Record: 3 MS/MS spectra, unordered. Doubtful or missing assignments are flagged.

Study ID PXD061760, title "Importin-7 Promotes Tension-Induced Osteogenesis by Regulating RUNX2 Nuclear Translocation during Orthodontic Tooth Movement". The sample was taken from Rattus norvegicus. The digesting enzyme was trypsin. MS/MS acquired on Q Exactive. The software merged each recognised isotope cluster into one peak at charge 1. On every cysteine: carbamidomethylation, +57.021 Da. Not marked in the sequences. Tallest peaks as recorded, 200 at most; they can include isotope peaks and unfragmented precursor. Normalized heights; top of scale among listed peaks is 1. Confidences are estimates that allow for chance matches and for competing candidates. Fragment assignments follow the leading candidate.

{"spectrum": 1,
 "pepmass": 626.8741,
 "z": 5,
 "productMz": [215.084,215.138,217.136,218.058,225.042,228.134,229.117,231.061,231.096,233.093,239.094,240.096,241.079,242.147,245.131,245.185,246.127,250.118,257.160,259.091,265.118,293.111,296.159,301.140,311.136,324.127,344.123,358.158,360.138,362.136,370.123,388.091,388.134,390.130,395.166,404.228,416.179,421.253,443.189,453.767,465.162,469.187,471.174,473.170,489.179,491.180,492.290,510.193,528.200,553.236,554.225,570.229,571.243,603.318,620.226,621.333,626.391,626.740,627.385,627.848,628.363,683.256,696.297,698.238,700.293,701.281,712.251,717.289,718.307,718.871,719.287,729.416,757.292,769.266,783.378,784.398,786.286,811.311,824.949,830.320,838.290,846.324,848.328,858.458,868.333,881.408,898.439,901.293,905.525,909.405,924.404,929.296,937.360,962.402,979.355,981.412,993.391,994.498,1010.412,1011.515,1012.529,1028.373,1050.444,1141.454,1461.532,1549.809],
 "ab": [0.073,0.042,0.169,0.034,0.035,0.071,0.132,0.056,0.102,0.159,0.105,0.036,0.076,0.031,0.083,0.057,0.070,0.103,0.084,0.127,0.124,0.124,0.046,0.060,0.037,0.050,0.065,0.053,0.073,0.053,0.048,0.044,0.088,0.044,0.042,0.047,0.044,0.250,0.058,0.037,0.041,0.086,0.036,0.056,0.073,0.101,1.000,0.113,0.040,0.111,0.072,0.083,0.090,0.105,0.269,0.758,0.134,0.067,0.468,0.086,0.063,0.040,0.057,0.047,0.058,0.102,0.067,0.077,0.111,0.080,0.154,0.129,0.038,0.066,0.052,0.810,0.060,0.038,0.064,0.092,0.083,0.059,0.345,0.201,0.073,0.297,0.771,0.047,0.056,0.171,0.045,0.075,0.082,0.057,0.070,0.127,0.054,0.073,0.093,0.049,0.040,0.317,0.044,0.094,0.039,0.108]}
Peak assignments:
mz,ion
215.084,b2-H2O
217.136,int. ML-CO
218.058,int. GC
228.134,int. IN
229.117,int. EV
231.096,int. TE
233.093,b2
241.079,int. EE-H2O
245.131,int. ML
257.160,y2-NH3
259.091,int. EE
265.118,int. YE-CO
293.111,int. YE
324.127,int. GHE
344.123,b3-H2O
358.158,int. EEV
360.138,int. TEE
362.136,b3
370.123,int. EEE-H2O
388.134,int. EEE
395.166,int. AGHE
404.228,y3-NH3
421.253,y3
473.170,b4-H2O
489.179,int. TEEE
491.180,b4
492.290,y4
603.318,y5-H2O
620.226,b5
621.333,y5
701.281,b6-H2O
719.287,b6
784.398,y6
830.320,b7-H2O
848.328,b7
881.408,y7-NH3
898.439,y7
994.498,y8-NH3
1011.515,y8
Ranked matches: {"MTEEEVEMLVAGHEDSN(deam)GCINYEAFVR": "strong, 90%"}

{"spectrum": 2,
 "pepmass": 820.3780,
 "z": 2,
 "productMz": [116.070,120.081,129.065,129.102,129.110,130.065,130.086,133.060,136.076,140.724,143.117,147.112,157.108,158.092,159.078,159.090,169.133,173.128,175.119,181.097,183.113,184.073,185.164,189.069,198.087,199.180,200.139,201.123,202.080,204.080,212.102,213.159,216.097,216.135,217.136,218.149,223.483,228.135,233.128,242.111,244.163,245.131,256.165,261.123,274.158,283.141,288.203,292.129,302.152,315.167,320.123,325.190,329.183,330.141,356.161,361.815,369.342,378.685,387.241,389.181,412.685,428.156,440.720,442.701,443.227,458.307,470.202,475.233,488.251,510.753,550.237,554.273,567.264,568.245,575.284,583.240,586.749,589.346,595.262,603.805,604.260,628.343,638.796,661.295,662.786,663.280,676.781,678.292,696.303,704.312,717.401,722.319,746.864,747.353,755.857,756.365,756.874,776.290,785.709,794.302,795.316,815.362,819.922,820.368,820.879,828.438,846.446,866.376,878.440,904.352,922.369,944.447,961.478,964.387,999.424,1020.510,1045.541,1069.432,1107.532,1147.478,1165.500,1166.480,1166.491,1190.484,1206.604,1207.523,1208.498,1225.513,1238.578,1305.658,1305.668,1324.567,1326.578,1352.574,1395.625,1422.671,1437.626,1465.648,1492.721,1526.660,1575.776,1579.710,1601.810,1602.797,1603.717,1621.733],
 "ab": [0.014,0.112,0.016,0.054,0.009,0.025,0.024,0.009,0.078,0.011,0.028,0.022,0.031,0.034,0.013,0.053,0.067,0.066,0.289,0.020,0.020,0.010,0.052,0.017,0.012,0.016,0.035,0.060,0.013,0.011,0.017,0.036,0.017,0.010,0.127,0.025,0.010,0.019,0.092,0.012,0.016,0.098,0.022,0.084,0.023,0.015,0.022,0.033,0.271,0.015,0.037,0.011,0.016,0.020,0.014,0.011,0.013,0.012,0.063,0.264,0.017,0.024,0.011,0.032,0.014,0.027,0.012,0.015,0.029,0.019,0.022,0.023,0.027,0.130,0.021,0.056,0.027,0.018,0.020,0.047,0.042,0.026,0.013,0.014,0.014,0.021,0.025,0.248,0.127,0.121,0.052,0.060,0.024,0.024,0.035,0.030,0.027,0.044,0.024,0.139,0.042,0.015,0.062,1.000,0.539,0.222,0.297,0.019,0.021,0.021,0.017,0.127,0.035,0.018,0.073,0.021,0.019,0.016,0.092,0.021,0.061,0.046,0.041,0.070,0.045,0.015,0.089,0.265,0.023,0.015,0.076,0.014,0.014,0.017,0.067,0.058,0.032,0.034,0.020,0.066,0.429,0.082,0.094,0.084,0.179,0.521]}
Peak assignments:
mz,ion
157.108,y1-H2O
158.092,y1-NH3
175.119,y1
217.136,a2
245.131,b2
274.158,a3
288.203,y2
302.152,b3
458.307,y4
589.346,y5
604.260,y10-H2O++
661.295,y11-NH3++
717.401,y6
776.290,b7-H2O
794.302,b7
828.438,y7-H2O
846.446,y7
999.424,y8
1207.523,y10-H2O
1208.498,y10-NH3
1225.513,y10
1395.625,y12
1465.648,b13
1526.660,y13
Ranked matches: {"IMGIPEDEQMGLLR with a calcium ion in place of two protons (+37.947 Da) (unlocalised)": "strong, 90%"}

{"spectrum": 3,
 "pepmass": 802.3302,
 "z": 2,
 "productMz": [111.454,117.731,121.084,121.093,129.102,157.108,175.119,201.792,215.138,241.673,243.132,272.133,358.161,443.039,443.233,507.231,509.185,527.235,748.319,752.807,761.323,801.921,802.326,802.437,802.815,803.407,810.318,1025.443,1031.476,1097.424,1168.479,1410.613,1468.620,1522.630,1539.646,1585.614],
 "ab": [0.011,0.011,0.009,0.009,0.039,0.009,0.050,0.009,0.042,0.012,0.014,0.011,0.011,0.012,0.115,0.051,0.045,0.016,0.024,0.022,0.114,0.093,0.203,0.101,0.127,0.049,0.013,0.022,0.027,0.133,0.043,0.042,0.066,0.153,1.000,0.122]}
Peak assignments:
mz,ion
157.108,y1-H2O
175.119,y1
215.138,a2
243.132,b2
272.133,y2-NH3
443.233,y4-CH4SO
507.231,y4
509.185,b4
802.326,precursor++
810.318,b7
1031.476,y10-CH4SO
1097.424,b10
1168.479,b11
1410.613,y13-CH4SO
Ranked matches: {"ELEDATETADAM(ox)NR + a sodium ion in place of a proton (+21.982 Da) (site open)": "weak, 40%"}